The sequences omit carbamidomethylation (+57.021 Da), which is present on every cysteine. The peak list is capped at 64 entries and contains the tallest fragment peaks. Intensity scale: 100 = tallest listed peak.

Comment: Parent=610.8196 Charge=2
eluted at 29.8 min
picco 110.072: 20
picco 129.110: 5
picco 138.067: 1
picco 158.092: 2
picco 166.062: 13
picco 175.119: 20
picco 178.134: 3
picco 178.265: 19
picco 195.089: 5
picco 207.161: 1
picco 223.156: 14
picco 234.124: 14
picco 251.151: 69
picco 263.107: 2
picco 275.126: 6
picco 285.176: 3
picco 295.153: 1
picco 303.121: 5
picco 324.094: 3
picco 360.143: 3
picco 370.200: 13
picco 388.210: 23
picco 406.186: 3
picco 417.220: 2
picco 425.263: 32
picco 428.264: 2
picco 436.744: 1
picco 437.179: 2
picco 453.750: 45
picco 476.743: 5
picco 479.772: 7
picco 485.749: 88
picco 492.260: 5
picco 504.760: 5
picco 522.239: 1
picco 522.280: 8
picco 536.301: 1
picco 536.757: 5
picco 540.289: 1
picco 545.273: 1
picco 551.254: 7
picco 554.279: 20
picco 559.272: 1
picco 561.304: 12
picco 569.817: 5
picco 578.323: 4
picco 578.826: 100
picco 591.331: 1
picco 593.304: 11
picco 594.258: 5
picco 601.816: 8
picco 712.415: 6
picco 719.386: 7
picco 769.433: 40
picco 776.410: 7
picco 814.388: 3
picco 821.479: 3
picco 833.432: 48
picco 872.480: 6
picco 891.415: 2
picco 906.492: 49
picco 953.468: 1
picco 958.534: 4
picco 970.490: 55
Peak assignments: y1 +R (175.119), y4 +GLM(+15.99) (492.260), y5 +V (591.331), y6 +Q (719.386), y7 +G (776.410), y8 +G (833.432), y8++ (417.220), y9 +H (970.490), y9++ (485.749), y10++ +H (554.279), b2 +LH (251.151), b3 +H (388.210), y1-NH3 (158.092), y4-CH4SO (428.264), y7-CH4SO (712.415), y8-CH4SO (769.433), y9-CH4SO (906.492), y9-NH3 (953.468), y9-CH4SO++ (453.750), y10-CH4SO++ (522.280), b3-H2O (370.200), a2 (223.156), precursor-H2O++ (601.816), int. HG (195.089), int. HH (275.126), immonium H (110.072)
Shortlist:
#1 LHHGGQVGLM(+15.99)R, almost certain
Mods: oxidation on M10 | Molecular formula: C51H85N19O14S | Calculated mass: 1219.6244 Da | Error: +0.2 ppm | Bonds covered: 8 of 10 | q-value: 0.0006 | From protein: Probable dihydroorotase protein (RHE_CH01641, Q2K9P6) | Protein's organism: Rhizobium etli | Neutral mass: 1219.625 Da

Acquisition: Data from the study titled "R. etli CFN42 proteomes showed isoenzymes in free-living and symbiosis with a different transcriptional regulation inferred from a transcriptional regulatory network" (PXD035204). Organism(s): Rhizobium etli CFN 42. Recorded for this sample: strain: CFN42; material: free-living cells; setting: free-living culture; time: 6 h growth; medium: minimal medium with ammonium chloride and succinate. The peptides result from digestion with trypsin. Mass spectrometer LTQ, fragmentation HCD.